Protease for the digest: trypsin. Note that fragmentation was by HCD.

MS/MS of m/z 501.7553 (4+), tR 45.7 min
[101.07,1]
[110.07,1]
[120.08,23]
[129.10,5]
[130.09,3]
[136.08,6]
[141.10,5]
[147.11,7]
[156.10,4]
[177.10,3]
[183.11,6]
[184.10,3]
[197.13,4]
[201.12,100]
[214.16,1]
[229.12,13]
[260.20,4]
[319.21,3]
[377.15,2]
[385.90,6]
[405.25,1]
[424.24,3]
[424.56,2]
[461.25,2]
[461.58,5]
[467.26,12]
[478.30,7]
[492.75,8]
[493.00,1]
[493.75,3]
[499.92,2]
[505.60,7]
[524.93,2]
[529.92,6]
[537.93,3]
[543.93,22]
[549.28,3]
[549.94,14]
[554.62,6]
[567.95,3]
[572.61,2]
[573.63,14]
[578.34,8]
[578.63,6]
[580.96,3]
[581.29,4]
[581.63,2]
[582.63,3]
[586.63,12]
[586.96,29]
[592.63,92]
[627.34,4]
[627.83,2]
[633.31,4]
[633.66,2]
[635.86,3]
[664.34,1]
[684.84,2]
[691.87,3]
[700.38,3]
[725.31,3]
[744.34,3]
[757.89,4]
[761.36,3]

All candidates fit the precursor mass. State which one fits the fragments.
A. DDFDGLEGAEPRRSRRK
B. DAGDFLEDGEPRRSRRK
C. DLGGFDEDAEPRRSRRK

Candidate C.

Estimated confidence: confident
Annotation:
imm(F) 120.08
y1-H2O 129.10
y1-NH3 130.09
y1 147.11
a2 201.12
b2 229.12
y7^3 319.21
int. GGFD 377.15
y9^3 385.90
y10^3 424.24
y11^3 467.26
y7^2 478.30
y12^3 505.60
y13^3 554.62
y14^3 573.63
y9^2 578.34
y15^3 592.63
y10-NH3^2 627.34
y10^2 635.86
y11-NH3^2 691.87
y11^2 700.38
y12^2 757.89